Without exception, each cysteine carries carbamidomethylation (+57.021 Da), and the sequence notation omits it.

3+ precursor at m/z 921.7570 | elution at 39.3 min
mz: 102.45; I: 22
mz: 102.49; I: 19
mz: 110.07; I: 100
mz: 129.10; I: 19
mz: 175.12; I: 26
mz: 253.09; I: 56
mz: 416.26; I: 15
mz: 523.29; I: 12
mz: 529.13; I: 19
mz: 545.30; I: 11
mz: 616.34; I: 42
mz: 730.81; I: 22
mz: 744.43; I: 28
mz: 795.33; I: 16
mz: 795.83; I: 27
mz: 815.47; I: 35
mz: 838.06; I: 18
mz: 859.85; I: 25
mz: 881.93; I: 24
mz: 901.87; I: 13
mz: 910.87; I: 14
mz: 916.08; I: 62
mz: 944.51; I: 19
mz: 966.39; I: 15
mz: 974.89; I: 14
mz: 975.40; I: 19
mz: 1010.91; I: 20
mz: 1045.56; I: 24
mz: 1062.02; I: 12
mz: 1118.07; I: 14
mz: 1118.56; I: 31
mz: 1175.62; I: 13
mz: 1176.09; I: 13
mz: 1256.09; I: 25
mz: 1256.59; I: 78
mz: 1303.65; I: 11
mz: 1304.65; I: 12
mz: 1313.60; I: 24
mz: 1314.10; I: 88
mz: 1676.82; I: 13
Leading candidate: HDCDLLREQ[Deamidated]YEEETEAKAELQR, high
Modified residues: deamidation on Q9
Chemical formula: C114H179N33O45S
Monoisotopic mass: 2762.2454 Da
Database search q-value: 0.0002
Explained peaks:
ion	m/z
immonium H	110.07
y1	175.12
b2	253.09
y3	416.26
y9++	523.29
y4	545.30
y5	616.34
b11++	730.81
y6	744.43
b12++	795.33
b12++ iso1	795.83
y7	815.47
b13++	859.85
b14-NH3++	901.87
parent-NH3+++	916.08
y8	944.51
b15-NH3++	966.39
b15++	974.89
b15++ iso1	975.40
y9	1045.56
y17++	1062.02
y18++	1118.56
y20++	1256.09
y11	1303.65
y11 iso1	1304.65
y21++	1313.60

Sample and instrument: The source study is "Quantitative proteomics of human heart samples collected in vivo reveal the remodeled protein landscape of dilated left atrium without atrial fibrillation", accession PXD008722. The sample material stems from Homo sapiens. The sample: material: right atrium biopsy; clinical group: mitral valve regurgitation; fraction: 8. Digestion was done with trypsin. Acquired on Q Exactive with HCD.